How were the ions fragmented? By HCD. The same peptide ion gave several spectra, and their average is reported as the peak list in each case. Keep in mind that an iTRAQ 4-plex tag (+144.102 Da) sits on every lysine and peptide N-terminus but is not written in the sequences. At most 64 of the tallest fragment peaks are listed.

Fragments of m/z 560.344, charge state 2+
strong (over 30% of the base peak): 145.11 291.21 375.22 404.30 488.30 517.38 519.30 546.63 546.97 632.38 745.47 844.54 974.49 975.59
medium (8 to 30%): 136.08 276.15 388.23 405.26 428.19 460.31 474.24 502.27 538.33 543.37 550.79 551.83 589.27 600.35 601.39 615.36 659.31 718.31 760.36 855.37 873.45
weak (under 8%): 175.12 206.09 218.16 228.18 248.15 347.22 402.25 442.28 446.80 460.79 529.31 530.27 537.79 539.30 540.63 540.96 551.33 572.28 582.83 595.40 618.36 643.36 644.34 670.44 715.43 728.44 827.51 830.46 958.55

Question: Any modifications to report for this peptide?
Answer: None to report.

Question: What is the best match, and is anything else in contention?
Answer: MVIINNK (prob. 99%)

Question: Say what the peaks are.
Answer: 291.21 -> y1, 405.26 -> y2, 519.30 -> y3, 632.38 -> y4, 745.47 -> y5, 844.54 -> y6, 276.15 -> b1, 375.22 -> b2, 488.30 -> b3, 601.39 -> b4, 715.43 -> b5, 388.23 -> y2-NH3, 502.27 -> y3-NH3, 615.36 -> y4-NH3, 728.44 -> y5-NH3, 827.51 -> y6-NH3, 248.15 -> a1, 347.22 -> a2, 460.31 -> a3, 551.33 -> parent-H2O^2, 551.83 -> parent-NH3^2, 145.11 -> whole tag

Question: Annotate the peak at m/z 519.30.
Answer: The peak at m/z 519.30 comes from y3, that is, the last 3 residues (NNK), charge 1+.

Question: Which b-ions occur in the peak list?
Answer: b1, b2, b3, b4 and b5.

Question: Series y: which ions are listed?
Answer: y1, y2, y3, y4, y5 and y6.